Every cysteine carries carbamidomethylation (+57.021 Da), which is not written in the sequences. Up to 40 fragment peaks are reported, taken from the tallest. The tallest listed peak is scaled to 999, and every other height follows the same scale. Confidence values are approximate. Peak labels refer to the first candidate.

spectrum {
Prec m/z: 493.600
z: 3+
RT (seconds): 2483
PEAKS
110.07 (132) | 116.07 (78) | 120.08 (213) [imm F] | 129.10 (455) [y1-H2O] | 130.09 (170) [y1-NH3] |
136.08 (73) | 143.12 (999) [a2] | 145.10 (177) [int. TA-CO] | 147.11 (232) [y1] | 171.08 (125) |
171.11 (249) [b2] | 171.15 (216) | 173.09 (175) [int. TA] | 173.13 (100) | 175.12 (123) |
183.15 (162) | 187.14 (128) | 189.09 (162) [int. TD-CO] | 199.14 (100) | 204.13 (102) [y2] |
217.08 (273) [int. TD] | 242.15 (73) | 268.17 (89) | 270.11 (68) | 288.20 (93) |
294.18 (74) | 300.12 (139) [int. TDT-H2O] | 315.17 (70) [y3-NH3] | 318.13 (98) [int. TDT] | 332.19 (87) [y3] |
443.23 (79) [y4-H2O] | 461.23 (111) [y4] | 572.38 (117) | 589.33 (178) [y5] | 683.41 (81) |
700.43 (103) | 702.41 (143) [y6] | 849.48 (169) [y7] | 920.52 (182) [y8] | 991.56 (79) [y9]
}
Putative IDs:
1. AVTDTAAFLKEQGK (near certain, 99%)
Chemical formula: C65H107N17O22
Calculated mass: 1477.7777 Da
Matched intensity: 70%
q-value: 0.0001
Measured neutral mass: 1477.778 Da
Residues the ladder does not order: A1-V2, T3-T5

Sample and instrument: Enzymatic digestion was performed using trypsin. MS/MS on Q Exactive, fragmentation by HCD.